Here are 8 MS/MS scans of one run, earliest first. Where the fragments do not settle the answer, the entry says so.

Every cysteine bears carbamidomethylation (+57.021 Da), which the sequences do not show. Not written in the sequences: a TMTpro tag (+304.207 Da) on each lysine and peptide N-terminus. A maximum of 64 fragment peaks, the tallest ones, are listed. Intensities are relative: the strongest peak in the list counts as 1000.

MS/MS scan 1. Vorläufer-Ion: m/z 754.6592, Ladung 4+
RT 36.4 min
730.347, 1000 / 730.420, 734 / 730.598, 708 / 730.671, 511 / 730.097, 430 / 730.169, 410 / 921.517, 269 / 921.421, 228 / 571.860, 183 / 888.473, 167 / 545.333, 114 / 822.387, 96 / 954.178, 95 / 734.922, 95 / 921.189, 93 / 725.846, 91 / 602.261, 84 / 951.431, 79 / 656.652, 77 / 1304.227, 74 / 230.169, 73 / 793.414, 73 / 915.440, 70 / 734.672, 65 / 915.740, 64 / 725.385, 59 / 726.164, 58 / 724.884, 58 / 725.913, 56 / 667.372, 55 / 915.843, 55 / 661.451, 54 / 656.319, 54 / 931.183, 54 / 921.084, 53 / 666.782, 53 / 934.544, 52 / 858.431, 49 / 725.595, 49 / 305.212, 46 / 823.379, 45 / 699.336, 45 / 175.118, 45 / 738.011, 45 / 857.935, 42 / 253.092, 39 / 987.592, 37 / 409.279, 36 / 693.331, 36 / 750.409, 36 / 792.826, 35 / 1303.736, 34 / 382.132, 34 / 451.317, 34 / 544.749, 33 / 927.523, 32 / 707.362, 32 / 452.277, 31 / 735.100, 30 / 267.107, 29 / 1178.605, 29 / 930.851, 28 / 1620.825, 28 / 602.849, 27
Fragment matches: 451.32 = y1; 661.45 = y3; 409.28 = y4++; 571.86 = y7++; 888.47 = b10-H3PO4++; 730.17 = p-H3PO4++++; 750.41 = p-NH3++++; 305.21 = intact tag; 730.42 = p-H3PO4++++ isotope; 730.67 = p-H3PO4++++ 2nd isotope
Shortlist:
#1 RPNKQEESES[Phospho]PVERPLK | 75%
#2 RPNKQEES[Phospho]ESPVERPLK | 15%

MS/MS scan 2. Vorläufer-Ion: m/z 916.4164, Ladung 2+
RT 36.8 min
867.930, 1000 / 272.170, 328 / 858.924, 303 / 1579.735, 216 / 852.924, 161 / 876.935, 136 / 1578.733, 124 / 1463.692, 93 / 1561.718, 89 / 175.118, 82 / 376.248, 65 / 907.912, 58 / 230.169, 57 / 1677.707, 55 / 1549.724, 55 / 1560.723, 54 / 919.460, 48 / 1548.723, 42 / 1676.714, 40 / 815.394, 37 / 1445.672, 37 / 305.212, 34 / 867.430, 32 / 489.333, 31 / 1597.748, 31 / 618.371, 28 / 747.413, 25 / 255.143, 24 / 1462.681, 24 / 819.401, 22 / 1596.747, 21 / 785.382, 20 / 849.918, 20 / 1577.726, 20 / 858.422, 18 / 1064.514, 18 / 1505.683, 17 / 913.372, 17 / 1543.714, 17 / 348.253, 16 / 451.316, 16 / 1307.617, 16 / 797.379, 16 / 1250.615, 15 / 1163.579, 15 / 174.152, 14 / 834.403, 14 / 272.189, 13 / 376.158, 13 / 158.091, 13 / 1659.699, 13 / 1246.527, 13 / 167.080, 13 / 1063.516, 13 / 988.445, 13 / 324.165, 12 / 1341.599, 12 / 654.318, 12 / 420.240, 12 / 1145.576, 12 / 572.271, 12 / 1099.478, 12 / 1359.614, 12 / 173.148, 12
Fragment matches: 175.12 = y1; 272.17 = y2; 913.37 = y9; 376.25 = b1; 489.33 = b2; 618.37 = b3; 747.41 = b4; 919.46 = b6; 1063.52 = b8; 158.09 = y1-NH3; 255.14 = y2-NH3; 572.27 = y6-H3PO4; 376.16 = y7-H2O++; 815.39 = y9-H3PO4; 1462.68 = b13-H3PO4; 348.25 = a1; 867.43 = p-H3PO4++; 907.91 = p-NH3++; 305.21 = intact tag
Shortlist:
#1 ALEEGDGSVSGSS[Phospho]PR | 75%
#2 ALEEGDGSVS[Phospho]GSSPR | 10%
#3 ALEEGDGSVSGS[Phospho]SPR | 10%

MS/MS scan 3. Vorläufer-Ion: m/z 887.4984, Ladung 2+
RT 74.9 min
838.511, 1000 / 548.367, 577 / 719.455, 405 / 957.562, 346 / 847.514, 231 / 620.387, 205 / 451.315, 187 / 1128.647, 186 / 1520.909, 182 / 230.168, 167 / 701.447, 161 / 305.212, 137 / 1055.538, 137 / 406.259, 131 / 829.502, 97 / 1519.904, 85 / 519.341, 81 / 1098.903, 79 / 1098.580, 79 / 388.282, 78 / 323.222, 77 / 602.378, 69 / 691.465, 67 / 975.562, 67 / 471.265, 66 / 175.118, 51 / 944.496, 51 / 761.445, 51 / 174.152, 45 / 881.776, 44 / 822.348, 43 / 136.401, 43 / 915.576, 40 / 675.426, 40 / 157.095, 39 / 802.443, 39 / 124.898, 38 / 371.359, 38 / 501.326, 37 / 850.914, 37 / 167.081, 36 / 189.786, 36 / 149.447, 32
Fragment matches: 451.32 = y1; 548.37 = y2; 1055.54 = y7; 406.26 = b1; 519.34 = b2; 620.39 = b3; 719.46 = b4; 915.58 = b6; 761.45 = y5-H3PO4; 957.56 = y7-H3PO4; 501.33 = b2-H2O; 602.38 = b3-H2O; 701.45 = b4-H2O; 1128.65 = b9-H3PO4; 691.47 = a4; 838.51 = p-H3PO4++; 305.21 = intact tag
Shortlist:
#1 TITVPVSGS[Phospho]PK | 85%
#2 TITVPVS[Phospho]GSPK | 15%

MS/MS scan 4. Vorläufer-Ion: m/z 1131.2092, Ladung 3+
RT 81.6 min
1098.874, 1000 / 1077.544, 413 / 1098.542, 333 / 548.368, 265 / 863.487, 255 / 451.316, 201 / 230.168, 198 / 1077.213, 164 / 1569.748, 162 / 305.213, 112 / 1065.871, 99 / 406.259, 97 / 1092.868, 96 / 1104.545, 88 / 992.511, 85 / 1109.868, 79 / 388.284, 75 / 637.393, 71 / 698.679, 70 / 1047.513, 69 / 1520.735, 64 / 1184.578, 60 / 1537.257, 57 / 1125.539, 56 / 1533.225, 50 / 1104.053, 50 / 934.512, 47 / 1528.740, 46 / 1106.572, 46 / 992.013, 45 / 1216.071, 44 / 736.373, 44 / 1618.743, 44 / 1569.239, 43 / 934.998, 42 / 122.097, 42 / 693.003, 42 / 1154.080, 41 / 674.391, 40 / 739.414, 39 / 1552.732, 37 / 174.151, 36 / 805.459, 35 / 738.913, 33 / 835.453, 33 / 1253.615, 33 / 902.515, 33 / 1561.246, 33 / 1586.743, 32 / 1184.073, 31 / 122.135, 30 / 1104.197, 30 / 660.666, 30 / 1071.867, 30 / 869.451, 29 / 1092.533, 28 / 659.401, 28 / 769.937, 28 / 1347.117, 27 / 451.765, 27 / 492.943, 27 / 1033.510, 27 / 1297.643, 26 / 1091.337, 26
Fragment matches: 451.32 = y1; 637.39 = y2; 863.49 = y4; 1106.57 = y6; 769.94 = y7++; 805.46 = y8++; 992.01 = y11++; 406.26 = b1; 1297.64 = y17-H3PO4++; 835.45 = b5-CH4SO; 1216.07 = b16-H3PO4++; 1098.54 = p-H3PO4+++; 1109.87 = p-CH4SO+++; 305.21 = intact tag; 992.51 = y11++ isotope; 1098.87 = p-H3PO4+++ isotope
Shortlist:
#1 TM[Oxidation]FAQVES[Phospho]DDEEAKNEPEWK | 98%

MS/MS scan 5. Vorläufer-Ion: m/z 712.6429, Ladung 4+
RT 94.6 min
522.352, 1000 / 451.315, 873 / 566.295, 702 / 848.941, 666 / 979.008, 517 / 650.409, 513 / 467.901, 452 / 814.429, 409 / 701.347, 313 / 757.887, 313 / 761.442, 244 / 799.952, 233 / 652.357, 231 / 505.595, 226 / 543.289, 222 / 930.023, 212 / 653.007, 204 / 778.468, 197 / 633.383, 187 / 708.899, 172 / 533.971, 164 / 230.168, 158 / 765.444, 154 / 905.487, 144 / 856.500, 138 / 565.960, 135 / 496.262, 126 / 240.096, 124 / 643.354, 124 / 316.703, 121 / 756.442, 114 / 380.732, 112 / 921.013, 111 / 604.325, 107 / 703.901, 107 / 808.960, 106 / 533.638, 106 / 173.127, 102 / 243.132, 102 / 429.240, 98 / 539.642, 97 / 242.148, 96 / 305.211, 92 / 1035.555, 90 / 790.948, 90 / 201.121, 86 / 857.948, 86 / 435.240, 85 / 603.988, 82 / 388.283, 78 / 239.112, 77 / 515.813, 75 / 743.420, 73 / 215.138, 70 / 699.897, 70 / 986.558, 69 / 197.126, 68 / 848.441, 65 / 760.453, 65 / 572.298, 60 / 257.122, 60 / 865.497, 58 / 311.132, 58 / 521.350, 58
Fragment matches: 451.32 = y1; 522.35 = y2; 650.41 = y3; 778.47 = y4; 701.35 = b7++; 467.90 = b7+++; 757.89 = b8++; 505.60 = b8+++; 814.43 = b9++; 543.29 = b9+++; 857.95 = b10++; 572.30 = b10+++; 979.01 = b12++; 653.01 = b12+++; 1035.56 = b13++; 633.38 = y3-NH3; 760.45 = y4-H2O; 761.44 = y4-NH3; 515.81 = b4-H3PO4++; 652.36 = b7-H3PO4++; 708.90 = b8-H3PO4++; 765.44 = b9-H3PO4++; 808.96 = b10-H3PO4++; 848.94 = b10-H2O++; 865.50 = b11-H3PO4++; 905.49 = b11-H2O++; 930.02 = b12-H3PO4++; 986.56 = b13-H3PO4++; 173.13 = internal LS-CO; 201.12 = internal LS; 215.14 = internal LE-CO; 242.15 = internal LQ; 243.13 = internal LE; 257.12 = internal QQ; 305.21 = intact tag
Shortlist:
#1 KHSS[Phospho]TGDLLSLELQQAK | 35%
#2 KHSS[Phospho]TGDLLSIELQQAK | 35%
#3 KHS[Phospho]STGDLLSLELQQAK | 25%

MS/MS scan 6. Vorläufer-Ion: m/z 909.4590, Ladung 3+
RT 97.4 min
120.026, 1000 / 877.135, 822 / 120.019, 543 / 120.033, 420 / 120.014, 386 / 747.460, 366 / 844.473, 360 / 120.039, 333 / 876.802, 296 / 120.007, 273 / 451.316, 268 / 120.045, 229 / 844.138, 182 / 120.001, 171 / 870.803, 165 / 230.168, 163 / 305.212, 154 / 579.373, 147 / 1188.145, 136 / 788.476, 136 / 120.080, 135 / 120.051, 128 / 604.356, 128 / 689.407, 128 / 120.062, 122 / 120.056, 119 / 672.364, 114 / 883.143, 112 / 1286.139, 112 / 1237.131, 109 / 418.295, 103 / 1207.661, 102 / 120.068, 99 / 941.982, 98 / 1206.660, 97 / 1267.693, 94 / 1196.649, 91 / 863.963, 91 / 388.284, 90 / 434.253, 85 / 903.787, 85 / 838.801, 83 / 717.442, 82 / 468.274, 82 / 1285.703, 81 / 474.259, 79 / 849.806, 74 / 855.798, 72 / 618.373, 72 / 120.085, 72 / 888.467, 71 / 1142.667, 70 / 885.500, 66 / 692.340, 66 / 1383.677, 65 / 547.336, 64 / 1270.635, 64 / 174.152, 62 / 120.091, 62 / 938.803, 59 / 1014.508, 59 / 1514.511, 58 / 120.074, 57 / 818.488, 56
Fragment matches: 451.32 = y1; 579.37 = y3; 747.46 = y5; 1383.68 = y11; 692.34 = y11++; 418.30 = b1; 604.36 = b3; 717.44 = b4; 818.49 = b5; 1206.66 = b8; 672.36 = b9++; 1285.70 = y11-H3PO4; 1142.67 = b8-CH4SO; 876.80 = p-H3PO4+++; 903.79 = p-NH3+++; 305.21 = intact tag; 877.14 = p-H3PO4+++ isotope; 1207.66 = b8 isotope
Shortlist:
#1 LGELTM[Oxidation]QLHPVADSS[Phospho]PAGAK | 70%
#2 LGELTM[Oxidation]QLHPVADS[Phospho]SPAGAK | 20%

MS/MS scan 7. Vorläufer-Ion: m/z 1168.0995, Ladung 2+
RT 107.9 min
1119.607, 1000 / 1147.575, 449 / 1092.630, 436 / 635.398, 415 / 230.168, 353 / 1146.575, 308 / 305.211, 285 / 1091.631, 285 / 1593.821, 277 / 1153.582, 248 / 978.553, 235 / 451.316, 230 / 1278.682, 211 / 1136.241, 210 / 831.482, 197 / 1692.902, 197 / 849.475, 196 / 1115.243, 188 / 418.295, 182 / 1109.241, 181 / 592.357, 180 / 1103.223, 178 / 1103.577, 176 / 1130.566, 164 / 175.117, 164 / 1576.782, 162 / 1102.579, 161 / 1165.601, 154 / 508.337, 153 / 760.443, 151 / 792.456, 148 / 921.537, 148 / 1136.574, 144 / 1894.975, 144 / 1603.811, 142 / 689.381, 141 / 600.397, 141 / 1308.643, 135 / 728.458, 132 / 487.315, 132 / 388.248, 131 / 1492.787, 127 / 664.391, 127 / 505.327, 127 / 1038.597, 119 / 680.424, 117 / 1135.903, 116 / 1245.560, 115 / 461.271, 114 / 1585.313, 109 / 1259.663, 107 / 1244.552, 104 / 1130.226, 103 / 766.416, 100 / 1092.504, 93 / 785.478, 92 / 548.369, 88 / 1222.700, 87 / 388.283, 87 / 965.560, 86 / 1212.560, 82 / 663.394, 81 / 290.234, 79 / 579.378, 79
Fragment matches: 451.32 = y1; 635.40 = y3; 1244.55 = y8; 418.30 = b1; 505.33 = b2; 592.36 = b3; 760.44 = b5; 831.48 = b6; 978.55 = b7; 1091.63 = b8; 1146.58 = y8-H3PO4; 1259.66 = y9-H3PO4; 487.32 = b2-H2O; 305.21 = intact tag; 1245.56 = y8 isotope
Shortlist:
#1 LSSPAAFLPACNS[Phospho]PSK | 99%

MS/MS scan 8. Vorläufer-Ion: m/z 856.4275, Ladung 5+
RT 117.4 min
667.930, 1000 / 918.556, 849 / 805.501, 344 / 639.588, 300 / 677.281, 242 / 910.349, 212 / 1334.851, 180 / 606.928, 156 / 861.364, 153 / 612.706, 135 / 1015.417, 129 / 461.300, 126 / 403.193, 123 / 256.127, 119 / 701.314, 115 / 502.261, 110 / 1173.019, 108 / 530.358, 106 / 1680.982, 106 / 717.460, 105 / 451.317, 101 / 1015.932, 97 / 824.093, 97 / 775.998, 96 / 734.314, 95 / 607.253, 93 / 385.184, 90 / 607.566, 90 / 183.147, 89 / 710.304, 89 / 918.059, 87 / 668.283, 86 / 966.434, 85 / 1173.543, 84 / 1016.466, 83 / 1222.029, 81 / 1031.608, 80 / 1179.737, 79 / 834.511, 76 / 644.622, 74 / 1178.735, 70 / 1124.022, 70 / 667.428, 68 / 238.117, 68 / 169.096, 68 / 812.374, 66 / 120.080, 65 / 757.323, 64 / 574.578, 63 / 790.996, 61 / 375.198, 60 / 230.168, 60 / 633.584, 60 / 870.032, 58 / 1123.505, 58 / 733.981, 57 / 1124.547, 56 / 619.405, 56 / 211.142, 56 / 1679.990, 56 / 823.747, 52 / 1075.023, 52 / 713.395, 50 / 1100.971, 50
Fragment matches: 451.32 = y1; 805.50 = y5; 619.41 = y6++; 1334.85 = y7; 667.93 = y7++; 717.46 = y8++; 791.00 = y9++; 834.51 = y10++; 870.03 = y11++; 918.56 = y12++; 612.71 = y12+++; 713.40 = b3; 910.35 = b13++; 639.59 = b14+++; 1015.42 = b15++; 677.28 = b15+++; 710.30 = b16+++; 733.98 = b17+++; 1222.03 = b20++; 1031.61 = y15-NH3++; 861.36 = b13-H3PO4++; 966.43 = b15-H3PO4++; 1123.51 = b19-H3PO4++; 169.10 = internal PA; 183.15 = internal PL-CO; 211.14 = internal PL; 238.12 = internal PAS-H2O; 256.13 = internal PAS; 403.19 = internal PASF; 502.26 = internal PASFV; 530.36 = internal PK; 120.08 = F immonium; 734.31 = b17+++ isotope
Shortlist:
#1 RHDSSGS[Phospho]GHS[Phospho]AFEPLVASGVPASFVPKPGSLK | 20%
#2 RHDSS[Phospho]GSGHS[Phospho]AFEPLVASGVPASFVPKPGSLK | 15%
#3 RHDSS[Phospho]GS[Phospho]GHSAFEPLVASGVPASFVPKPGSLK | 15%
#4 RHDS[Phospho]SGSGHS[Phospho]AFEPLVASGVPASFVPKPGSLK | 15%

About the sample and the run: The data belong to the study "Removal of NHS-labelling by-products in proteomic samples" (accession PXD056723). The study's record names Homo sapiens and Bos taurus. The study develops a post-labelling treatment to reverse over-labelling of serine, threonine and tyrosine residues by NHS-ester isobaric (TMT) reagents, aiming to improve identification and quantitation. A BSA/casein digest was treated with methanol, ammonium hydroxide, hydroxylamine or methylamine, and TMTpro-labelled Expi293 human cell peptides were quenched with Tris, hydroxylamine or methylamine, then pooled and phospho-enriched to test compatibility with phosphopeptides. Conditions of this sample: strain: Expi293; material: cell line tryptic peptides; treatment: pooled quench conditions; extract: phosphopeptide enriched (Zr IMAC); pooled channels: Tris, hydroxylamine, methylamine quench. Digest: trypsin. MS2 spectra: HCD, acquired on Orbitrap Ascend.